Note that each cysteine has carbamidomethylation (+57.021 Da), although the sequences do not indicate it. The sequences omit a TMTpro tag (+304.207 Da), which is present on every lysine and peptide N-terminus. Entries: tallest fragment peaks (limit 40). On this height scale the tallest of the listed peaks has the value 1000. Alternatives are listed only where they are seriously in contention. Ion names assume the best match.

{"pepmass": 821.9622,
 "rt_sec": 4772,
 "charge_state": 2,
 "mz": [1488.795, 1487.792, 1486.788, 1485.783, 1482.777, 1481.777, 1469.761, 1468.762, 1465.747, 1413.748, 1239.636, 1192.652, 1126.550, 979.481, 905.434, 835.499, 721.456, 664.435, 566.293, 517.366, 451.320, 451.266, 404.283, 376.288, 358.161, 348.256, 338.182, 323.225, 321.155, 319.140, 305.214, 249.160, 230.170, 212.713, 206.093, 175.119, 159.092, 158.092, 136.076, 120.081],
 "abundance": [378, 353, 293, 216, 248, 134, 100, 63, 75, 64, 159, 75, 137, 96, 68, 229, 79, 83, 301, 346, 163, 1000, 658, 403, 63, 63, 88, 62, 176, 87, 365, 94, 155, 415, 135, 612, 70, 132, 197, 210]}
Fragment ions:
175.12  y1
338.18  y2
451.27  y3
566.29  y4
979.48  y8
1126.55  y9
1239.64  y10
404.28  b1
517.37  b2
664.44  b3
721.46  b4
835.50  b5
1192.65  b8
158.09  y1-NH3
321.16  y2-NH3
905.43  y7-NH3
376.29  a1
319.14  int(FGN)
358.16  int(IED)
120.08  immonium F
136.08  immonium Y
305.21  whole tag
Leading candidate: VIFGNIEDIYR
Reliability: confident
Other candidates: none in contention
Chemical formula: C70[13C]7H120N16[15N]2O21 | Intensity explained: 64% | Protein match: Rho guanine nucleotide exchange factor 9 (Arhgef9, Q9QX73) | Protein positions: 154-164 | Organism: Rattus norvegicus | Precursor neutral mass: 1641.910 Da | Order taken from the database: I6-E7

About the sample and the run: Sampled organism(s): Rattus norvegicus. Conditions of this sample: material: whole brain. Digestion: trypsin. Note that the data were acquired on Orbitrap Fusion with HCD fragmentation.